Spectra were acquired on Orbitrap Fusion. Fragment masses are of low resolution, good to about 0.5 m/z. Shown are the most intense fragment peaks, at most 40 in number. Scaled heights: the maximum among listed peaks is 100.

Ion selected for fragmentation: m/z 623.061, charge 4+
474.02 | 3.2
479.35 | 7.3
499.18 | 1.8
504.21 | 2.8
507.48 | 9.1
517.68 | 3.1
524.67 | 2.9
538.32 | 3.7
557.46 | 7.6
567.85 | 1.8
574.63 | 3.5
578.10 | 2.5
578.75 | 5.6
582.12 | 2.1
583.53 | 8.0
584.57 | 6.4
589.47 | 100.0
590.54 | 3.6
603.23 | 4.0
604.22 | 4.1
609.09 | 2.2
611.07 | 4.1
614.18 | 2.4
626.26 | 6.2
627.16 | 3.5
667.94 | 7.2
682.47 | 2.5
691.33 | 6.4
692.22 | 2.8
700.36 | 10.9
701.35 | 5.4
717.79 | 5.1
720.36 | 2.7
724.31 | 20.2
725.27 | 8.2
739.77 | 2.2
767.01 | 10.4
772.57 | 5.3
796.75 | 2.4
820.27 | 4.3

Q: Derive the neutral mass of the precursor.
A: Using (m/z − 1.00728) × 4, the mass is 2488.215 Da.

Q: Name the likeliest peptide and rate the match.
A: (tmt)-S(ph)VIDLRPEDVVHESGSLGDR [99%]

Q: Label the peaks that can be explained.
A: 589.47: y16³⁺, 604.22: y6, 700.36: y13²⁺, 724.31: b4, 725.27: b4+i, 767.01: b11²⁺, 820.27: y8

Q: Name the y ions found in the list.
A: y6, y8, y13 and y16.

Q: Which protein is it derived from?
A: Synaptotagmin-like protein 4 (SYTL4, Q96C24), residues 274 to 293.

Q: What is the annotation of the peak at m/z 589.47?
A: m/z 589.47 is identified as y16³⁺, representing the last 16 residues (LRPEDVVHESGSLGDR), charge 3+.

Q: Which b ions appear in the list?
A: b4 and b11.